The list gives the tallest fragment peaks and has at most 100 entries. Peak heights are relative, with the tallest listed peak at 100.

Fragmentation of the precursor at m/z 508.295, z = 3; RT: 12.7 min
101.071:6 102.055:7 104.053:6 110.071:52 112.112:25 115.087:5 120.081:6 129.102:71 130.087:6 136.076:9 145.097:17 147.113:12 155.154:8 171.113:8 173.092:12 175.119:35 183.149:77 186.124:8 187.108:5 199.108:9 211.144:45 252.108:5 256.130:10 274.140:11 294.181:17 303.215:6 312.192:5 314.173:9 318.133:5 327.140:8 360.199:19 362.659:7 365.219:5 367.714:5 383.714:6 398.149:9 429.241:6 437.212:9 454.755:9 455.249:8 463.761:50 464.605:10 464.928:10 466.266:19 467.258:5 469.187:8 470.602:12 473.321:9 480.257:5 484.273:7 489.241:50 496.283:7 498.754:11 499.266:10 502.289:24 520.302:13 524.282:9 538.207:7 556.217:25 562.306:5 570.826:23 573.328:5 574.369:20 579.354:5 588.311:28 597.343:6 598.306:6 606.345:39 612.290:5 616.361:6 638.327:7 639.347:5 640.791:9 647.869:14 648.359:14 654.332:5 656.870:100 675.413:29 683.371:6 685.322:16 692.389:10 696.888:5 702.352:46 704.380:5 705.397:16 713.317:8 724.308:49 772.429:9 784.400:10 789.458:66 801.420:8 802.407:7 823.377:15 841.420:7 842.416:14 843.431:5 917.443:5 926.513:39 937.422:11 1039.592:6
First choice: [Delta:H(2)C(2)]-LATATIHNTTAVKR
Conf.: tentative
Observed mass: 1521.863 Da
Peak annotations: y12++ 656.87 | a2 183.15 | y7 789.46 | Imm-H 110.07 | y8++ 463.76 | b2 211.14 | y11++ 606.35 | y8 926.51 | y1 175.12 | y6 675.41 | a1 112.11 | precursor-H2O+++ 502.29 | y10++ 570.83 | y5 574.37 | b5-H2O 466.27 | int AT-CO 145.10 | b3-H2O 294.18 | y12-NH3++ 648.36 | y12-H2O++ 647.87 | y9++ 520.30 | int AT 173.09 | int TAT 274.14 | int TAT-H2O 256.13 | y13++ 692.39 | y8-H2O++ 454.76 | y7-NH3 772.43 | y4 473.32 | y8-NH3++ 455.25 | int AV 171.11 | b5 484.27 | y11-H2O++ 597.34 | y9 1039.59 | y2 303.22 | b4-H2O 365.22 | int HN 252.11 | b3 312.19 | b6-H2O 579.35 | b7++ 367.71

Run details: Sample from Akkermansia muciniphila ATCC BAA-835. Sample conditions: strain: MucT (ATCC BAA-835); material: cells; medium: basal medium; treatment: vehicle control; time: 21 h. Digestion: trypsin. Instrument: Orbitrap Exploris 480; fragmentation: HCD.